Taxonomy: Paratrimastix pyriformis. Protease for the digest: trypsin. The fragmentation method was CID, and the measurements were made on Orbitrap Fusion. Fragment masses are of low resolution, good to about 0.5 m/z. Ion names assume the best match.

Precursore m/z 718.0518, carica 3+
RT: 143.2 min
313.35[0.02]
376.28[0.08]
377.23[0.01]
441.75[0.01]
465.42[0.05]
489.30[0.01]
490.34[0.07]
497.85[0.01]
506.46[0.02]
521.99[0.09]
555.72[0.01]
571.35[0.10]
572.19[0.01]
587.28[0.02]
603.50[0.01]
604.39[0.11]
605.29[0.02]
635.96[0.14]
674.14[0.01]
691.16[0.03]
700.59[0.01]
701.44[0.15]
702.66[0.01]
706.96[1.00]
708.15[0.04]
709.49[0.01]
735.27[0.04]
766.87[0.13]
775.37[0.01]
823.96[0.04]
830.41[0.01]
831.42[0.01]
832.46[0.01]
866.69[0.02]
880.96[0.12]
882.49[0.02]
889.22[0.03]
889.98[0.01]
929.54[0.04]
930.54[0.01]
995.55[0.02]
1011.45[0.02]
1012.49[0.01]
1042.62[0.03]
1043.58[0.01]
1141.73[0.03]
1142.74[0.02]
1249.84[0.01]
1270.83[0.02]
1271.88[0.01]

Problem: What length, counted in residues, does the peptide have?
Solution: 14 residues long.

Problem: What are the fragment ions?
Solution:
ion	m/z
y1	376.28
y2	490.34
y3	604.39
b6	929.54
b6 2+	465.42
b7	1042.62
b7 2+	521.99
b8	1141.73
b8 2+	571.35
b9 2+	635.96
y3-NH3	587.28
y1 isotope	377.23
y3 isotope	605.29
b6 isotope	930.54
b7 isotope	1043.58
b8 isotope	1142.74

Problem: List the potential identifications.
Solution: (+229.16)-EITEQVLVEM(+15.99)MNNK(+229.16) (highly likely); (+229.16)-EITEQVLVEMM(+15.99)NNK(+229.16) (less likely)
Localization is not certain.

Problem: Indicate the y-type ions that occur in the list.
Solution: y1, y2 and y3.

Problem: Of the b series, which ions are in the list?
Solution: b6, b7, b8 and b9.